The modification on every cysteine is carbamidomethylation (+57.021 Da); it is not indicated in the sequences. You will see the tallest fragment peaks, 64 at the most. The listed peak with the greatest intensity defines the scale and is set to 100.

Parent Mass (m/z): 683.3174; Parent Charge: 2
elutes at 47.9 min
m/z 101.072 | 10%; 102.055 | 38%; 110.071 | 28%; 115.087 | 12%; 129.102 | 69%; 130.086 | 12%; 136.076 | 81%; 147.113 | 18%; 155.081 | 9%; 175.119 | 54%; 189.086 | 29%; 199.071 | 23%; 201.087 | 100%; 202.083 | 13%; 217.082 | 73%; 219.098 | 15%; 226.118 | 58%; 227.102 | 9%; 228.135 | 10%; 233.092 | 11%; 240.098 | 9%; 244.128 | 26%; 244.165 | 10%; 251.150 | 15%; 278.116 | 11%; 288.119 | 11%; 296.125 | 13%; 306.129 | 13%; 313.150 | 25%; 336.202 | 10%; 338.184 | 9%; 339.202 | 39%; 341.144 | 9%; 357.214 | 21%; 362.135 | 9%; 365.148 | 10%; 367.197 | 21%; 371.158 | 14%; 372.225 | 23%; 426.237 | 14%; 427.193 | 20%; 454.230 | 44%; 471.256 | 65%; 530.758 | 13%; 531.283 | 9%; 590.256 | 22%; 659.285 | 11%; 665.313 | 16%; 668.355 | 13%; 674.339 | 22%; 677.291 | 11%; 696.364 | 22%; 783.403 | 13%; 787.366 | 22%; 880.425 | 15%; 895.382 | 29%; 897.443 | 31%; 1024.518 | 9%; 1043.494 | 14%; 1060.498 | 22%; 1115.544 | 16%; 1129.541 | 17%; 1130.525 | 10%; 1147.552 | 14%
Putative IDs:
  DKLNPQSNYSEA: confident, 99%
Modifications: none | Chemical formula: C57H88N16O23 | Calculated mass: 1364.6208 Da | Bonds covered: 8 of 11 | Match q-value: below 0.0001 | From protein: Neuropilin-1 (Nrp1, P97333) | Protein's organism: Mus musculus | Precursor neutral mass: 1364.620 Da
Fragment annotation: 201.087 y2-H2O+ | 136.076 imm. Y | 217.082 internal SE | 471.256 b4+ | 226.118 b2-H2O+ | 454.230 b4-NH3+ | 339.202 b3-H2O+ | 102.055 imm. E | 897.443 b8+ | 895.382 y8+ | 189.086 internal SE-CO | 244.128 b2+ | 313.150 internal PQS | 199.071 internal SE-H2O | 1060.498 b9+ | 590.256 internal PQSNY | 696.364 b6+ | 357.214 b3+ | 427.193 internal NPQS | 1129.541 b10-H2O+ | 219.098 y2+ | 880.425 b8-NH3+ | 1147.552 b10+ | 1043.494 b9-NH3+ | 202.083 internal SN | 530.758 b9++ | 783.403 b7+ | 306.129 y3+ | 677.291 internal PQSNYS | 288.119 y3-H2O+ | 278.116 internal NY | 101.072 imm. Q | 228.135 internal LN | 1130.525 b10-NH3+ | 365.148 internal SNY | 227.102 b2-NH3+

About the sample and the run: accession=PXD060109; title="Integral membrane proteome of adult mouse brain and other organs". The sample originates from Mus musculus. Conditions of this sample: genotype: wild type; material: forebrain; extract: integral membrane fraction (carbonate-extracted); time: adult. Peptides were generated by digestion with trypsin.